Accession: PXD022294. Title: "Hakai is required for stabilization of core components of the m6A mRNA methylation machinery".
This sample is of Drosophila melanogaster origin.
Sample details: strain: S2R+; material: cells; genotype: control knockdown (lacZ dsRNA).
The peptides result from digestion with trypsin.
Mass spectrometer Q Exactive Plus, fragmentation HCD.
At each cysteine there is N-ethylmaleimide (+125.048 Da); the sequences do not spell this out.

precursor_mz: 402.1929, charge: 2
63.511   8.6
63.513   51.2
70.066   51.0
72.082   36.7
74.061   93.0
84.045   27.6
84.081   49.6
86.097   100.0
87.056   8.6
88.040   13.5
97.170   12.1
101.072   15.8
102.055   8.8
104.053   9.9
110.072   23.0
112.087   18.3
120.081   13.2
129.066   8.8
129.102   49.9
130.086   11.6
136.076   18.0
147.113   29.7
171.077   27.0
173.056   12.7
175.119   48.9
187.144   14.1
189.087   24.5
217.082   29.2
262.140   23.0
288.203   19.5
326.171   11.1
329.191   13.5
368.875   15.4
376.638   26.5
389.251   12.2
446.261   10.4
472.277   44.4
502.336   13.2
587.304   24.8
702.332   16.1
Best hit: TDDPLDK
Est. probability: 99%
PTMs: none; Molecular formula: C33H54N8O15; Precursor mass error: +0.5 ppm; Share of listed intensity explained: 55%; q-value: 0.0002; Species: Drosophila melanogaster; Order taken from the database: P4-L5
What each peak is:
70.066 imm P
74.061 a1
84.081 imm K-NH3
86.097 imm L/I
88.040 imm D
129.102 y1-H2O
130.086 y1-NH3
147.113 y1
189.087 a2
217.082 b2
262.140 y2
326.171 int DPL
472.277 y4
587.304 y5
702.332 y6